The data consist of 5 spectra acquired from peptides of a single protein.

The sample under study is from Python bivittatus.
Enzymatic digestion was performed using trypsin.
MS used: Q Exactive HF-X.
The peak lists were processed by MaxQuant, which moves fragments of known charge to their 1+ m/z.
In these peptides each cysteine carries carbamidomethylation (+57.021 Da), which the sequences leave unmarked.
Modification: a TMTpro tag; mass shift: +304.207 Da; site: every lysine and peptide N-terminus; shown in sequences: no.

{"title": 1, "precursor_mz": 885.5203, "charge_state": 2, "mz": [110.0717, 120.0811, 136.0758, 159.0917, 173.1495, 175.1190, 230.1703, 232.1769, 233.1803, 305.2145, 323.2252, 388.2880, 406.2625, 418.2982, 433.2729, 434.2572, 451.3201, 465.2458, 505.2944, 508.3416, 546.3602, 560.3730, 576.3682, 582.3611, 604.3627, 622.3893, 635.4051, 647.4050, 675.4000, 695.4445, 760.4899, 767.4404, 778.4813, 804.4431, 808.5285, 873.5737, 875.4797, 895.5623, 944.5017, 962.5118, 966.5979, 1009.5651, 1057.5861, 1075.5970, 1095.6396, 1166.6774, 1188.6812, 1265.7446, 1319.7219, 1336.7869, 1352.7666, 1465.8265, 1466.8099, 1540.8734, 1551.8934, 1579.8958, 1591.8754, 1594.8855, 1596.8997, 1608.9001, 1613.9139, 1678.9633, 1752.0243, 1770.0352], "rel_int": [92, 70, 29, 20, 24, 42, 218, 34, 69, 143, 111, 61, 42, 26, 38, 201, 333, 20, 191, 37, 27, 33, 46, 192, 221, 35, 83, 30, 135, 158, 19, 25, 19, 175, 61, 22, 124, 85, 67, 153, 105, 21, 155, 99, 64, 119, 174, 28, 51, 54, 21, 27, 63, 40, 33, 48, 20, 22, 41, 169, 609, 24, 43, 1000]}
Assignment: EAVAEASLLMK
Estimated confidence: 0.99
Interpreted peaks: 451.3201: y1 | 582.3611: y2 | 695.4445: y3 | 808.5285: y4 | 895.5623: y5 | 966.5979: y6 | 1095.6396: y7 | 1166.6774: y8 | 1265.7446: y9 | 1336.7869: y10 | 434.2572: b1 | 505.2944: b2 | 604.3627: b3 | 675.4000: b4 | 804.4431: b5 | 875.4797: b6 | 962.5118: b7 | 1075.5970: b8 | 1188.6812: b9 | 1319.7219: b10 | 944.5017: b7-H2O | 1057.5861: b8-H2O | 406.2625: a1 | 576.3682: a3 | 647.4050: a4 | 1770.0352: precursor | 305.2145: intact tag

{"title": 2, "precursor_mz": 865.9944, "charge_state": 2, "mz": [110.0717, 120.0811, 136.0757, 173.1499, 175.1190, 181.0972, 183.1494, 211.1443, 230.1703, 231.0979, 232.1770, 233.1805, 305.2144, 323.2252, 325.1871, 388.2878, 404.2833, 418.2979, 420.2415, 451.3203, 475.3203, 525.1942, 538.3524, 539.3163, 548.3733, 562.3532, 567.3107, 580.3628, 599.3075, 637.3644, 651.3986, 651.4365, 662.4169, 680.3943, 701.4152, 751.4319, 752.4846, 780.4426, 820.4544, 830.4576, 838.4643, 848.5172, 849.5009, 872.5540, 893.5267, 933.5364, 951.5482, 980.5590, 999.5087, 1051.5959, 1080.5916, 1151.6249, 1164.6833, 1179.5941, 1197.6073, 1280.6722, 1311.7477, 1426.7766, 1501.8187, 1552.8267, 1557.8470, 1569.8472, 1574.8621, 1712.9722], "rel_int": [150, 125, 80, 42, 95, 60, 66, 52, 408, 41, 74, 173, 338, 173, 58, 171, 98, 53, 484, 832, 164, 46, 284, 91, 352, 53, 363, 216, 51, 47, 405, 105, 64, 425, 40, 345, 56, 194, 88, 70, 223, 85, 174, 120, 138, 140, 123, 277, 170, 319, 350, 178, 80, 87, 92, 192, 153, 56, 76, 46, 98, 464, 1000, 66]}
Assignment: DFIASLEAEK
Estimated confidence: 0.99
Interpreted peaks: 451.3203: y1 | 580.3628: y2 | 651.3986: y3 | 780.4426: y4 | 893.5267: y5 | 980.5590: y6 | 1051.5959: y7 | 1164.6833: y8 | 1311.7477: y9 | 420.2415: b1 | 567.3107: b2 | 680.3943: b3 | 751.4319: b4 | 838.4643: b5 | 951.5482: b6 | 1080.5916: b7 | 1151.6249: b8 | 1280.6722: b9 | 562.3532: y2-H2O | 820.4544: b5-H2O | 933.5364: b6-H2O | 539.3163: a2 | 120.0811: F immonium | 305.2144: intact tag

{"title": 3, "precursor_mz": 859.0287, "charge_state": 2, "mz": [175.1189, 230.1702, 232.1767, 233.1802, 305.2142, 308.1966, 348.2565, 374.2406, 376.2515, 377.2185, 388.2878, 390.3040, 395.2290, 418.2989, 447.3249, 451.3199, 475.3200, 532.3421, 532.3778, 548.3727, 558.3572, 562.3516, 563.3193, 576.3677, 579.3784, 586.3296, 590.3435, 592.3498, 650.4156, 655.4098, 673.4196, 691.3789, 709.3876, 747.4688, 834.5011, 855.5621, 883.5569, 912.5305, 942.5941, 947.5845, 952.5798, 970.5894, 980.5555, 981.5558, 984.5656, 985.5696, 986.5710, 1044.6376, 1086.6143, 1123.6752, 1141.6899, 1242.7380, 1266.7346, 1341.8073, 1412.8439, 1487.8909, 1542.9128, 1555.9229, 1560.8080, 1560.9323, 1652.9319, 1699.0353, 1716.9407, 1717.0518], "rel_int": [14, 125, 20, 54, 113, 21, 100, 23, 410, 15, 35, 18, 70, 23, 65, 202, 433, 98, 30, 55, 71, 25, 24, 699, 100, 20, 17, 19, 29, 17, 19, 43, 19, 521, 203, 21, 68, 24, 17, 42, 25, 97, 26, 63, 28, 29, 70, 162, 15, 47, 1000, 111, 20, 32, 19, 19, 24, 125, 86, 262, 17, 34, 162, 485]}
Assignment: AVTPPLSPAQK
Estimated confidence: 0.99
Interpreted peaks: 451.3199: y1 | 579.3784: y2 | 650.4156: y3 | 747.4688: y4 | 834.5011: y5 | 947.5845: y6 | 1044.6376: y7 | 1141.6899: y8 | 1242.7380: y9 | 1341.8073: y10 | 376.2515: b1 | 475.3200: b2 | 576.3677: b3 | 673.4196: b4 | 883.5569: b6 | 970.5894: b7 | 1266.7346: b10 | 562.3516: y2-NH3 | 1123.6752: y8-H2O | 558.3572: b3-H2O | 655.4098: b4-H2O | 952.5798: b7-H2O | 348.2565: a1 | 447.3249: a2 | 548.3727: a3 | 855.5621: a6 | 942.5941: a7 | 1717.0518: precursor | 308.1966: internal PPL | 395.2290: internal VTPP | 563.3193: internal PPLSPA | 305.2142: intact tag

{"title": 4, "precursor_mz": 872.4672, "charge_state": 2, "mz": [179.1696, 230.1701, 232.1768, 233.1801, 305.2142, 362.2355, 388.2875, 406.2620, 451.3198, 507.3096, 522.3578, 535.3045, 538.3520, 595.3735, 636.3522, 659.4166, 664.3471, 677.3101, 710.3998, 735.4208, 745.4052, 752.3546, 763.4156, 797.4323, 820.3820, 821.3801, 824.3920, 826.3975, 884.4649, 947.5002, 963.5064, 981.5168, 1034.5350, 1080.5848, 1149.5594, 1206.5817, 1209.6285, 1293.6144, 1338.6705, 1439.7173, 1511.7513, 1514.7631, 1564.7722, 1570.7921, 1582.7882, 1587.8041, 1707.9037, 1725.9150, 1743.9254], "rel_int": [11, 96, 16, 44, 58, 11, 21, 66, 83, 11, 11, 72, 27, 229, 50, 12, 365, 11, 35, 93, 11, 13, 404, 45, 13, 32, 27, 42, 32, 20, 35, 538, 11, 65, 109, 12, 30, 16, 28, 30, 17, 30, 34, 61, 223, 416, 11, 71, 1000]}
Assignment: TEEVPSSDGSK
Estimated confidence: 0.99
Interpreted peaks: 451.3198: y1 | 538.3520: y2 | 595.3735: y3 | 710.3998: y4 | 797.4323: y5 | 884.4649: y6 | 981.5168: y7 | 1080.5848: y8 | 1209.6285: y9 | 1338.6705: y10 | 406.2620: b1 | 535.3045: b2 | 664.3471: b3 | 763.4156: b4 | 947.5002: b6 | 1034.5350: b7 | 1149.5594: b8 | 1206.5817: b9 | 1293.6144: b10 | 963.5064: y7-H2O | 745.4052: b4-H2O | 507.3096: a2 | 636.3522: a3 | 735.4208: a4 | 1743.9254: precursor | 305.2142: intact tag

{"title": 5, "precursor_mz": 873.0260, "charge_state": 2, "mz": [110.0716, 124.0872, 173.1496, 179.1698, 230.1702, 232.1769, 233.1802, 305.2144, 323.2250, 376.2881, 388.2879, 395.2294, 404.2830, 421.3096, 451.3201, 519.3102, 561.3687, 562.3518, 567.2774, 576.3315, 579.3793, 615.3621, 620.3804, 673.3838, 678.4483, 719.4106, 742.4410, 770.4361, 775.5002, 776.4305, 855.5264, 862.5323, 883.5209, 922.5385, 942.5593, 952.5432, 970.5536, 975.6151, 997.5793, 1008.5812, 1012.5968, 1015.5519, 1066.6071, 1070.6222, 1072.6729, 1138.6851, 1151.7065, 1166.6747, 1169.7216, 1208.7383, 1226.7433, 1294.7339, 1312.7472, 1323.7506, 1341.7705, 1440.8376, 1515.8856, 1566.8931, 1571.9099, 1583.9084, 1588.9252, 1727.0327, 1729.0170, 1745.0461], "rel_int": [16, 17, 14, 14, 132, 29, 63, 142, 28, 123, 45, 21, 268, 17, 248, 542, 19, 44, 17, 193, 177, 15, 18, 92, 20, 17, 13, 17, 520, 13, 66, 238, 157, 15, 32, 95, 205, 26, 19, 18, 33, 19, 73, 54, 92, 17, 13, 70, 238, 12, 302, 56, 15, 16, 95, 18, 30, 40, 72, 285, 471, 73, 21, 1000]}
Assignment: VDGPPLSPVQK
Estimated confidence: 0.99
Interpreted peaks: 451.3201: y1 | 579.3793: y2 | 678.4483: y3 | 775.5002: y4 | 862.5323: y5 | 975.6151: y6 | 1072.6729: y7 | 1169.7216: y8 | 1226.7433: y9 | 1341.7705: y10 | 404.2830: b1 | 519.3102: b2 | 576.3315: b3 | 673.3838: b4 | 770.4361: b5 | 883.5209: b6 | 970.5536: b7 | 1166.6747: b9 | 1294.7339: b10 | 561.3687: y2-H2O | 562.3518: y2-NH3 | 1151.7065: y8-H2O | 1208.7383: y9-H2O | 1323.7506: y10-H2O | 952.5432: b7-H2O | 376.2881: a1 | 742.4410: a5 | 855.5264: a6 | 942.5593: a7 | 1138.6851: a9 | 1745.0461: precursor | 395.2294: internal PPLS | 305.2144: intact tag

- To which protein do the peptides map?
  Microtubule-associated protein (MAP4, A0A9F5IVT9).